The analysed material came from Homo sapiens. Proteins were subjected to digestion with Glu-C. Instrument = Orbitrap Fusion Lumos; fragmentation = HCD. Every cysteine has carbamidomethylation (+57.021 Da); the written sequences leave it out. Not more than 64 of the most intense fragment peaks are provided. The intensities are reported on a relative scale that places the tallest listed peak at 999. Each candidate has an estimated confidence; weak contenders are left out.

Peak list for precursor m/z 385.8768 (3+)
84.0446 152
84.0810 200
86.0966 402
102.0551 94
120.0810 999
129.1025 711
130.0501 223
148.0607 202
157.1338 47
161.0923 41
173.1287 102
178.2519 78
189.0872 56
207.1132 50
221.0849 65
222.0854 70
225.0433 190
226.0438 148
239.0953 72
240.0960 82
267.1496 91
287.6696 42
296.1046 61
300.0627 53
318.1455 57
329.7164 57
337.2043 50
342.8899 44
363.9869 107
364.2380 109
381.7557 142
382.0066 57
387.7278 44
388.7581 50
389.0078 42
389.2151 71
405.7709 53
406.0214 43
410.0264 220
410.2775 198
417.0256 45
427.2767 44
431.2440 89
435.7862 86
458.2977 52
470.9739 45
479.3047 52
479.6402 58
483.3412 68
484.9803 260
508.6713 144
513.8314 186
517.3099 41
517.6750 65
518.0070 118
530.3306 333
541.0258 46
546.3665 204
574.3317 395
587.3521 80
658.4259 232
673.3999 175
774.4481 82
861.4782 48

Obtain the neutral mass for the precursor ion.
By the relation M = (m/z − 1.00728) × 3, M is 1154.609 Da.

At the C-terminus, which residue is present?
D, aspartate.

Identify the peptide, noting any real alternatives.
FFSTVGKVRD - 0.99

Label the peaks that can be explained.
120.08 [imm(F)]; 574.33 [y5]; 84.08 [imm(K-NH3)]; 673.40 [y6]; 267.15 [a2]; 431.24 [y8++]; 774.45 [y7]; 389.22 [y3]; 337.20 [y6++]; 861.48 [y8]; 387.73 [y7++]; 287.67 [y5++]; 517.31 [y4]

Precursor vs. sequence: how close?
Calculation gives m/z 385.8767, hence an error of +0.1 ppm.